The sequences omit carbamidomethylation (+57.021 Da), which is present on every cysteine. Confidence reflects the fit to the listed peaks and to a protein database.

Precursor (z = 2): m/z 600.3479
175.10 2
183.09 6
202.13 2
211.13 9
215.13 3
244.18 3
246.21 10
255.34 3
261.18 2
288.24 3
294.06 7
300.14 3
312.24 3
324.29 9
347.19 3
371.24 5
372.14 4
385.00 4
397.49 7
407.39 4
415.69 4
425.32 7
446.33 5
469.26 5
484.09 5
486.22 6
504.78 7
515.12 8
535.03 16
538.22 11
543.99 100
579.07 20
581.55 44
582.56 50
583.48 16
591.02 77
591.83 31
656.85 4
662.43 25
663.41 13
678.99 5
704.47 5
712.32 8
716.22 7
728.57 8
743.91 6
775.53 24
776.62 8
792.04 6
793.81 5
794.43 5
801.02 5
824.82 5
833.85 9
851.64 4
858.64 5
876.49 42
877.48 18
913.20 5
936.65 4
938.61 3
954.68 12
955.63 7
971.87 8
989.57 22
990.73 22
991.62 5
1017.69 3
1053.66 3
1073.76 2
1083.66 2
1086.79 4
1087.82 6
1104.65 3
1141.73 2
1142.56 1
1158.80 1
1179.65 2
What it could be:
* LPLTLSEAEVK (prob. 99%)
Mods: none
Intensity explained: 50%
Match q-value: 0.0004
Protein: Translation initiation factor eIF2B subunit delta (POPTR_017G111800, A0A2K1X6F2)
Location: 396-406
Annotation: a2 (183.09); b2 (211.13); y2 (246.21); y5++ (288.24); b3 (324.29); b4-H2O (407.39); b4 (425.32); y4 (446.33); y10-H2O++ (535.03); y10++ (543.99); p-H2O++ (591.02); y6 (662.43); y6 isotope (663.41); y7 (775.53); y7 isotope (776.62); y8 (876.49); y8 isotope (877.48); b9 (954.68); b9 isotope (955.63); y9 (989.57); b10 (1053.66)

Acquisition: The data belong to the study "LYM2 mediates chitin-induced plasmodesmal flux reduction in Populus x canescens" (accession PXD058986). Organism(s): Populus tremula x Populus alba. Experimental condition: strain: INRA 717-1B4; material: leaf; extract: chitin bead affinity pull-down, SDS-PAGE gel slice in-gel tryptic digest. The sample was digested using trypsin. What were the spectra measured on? LTQ Orbitrap Velos. Expect fragment mass errors of up to 0.5 m/z.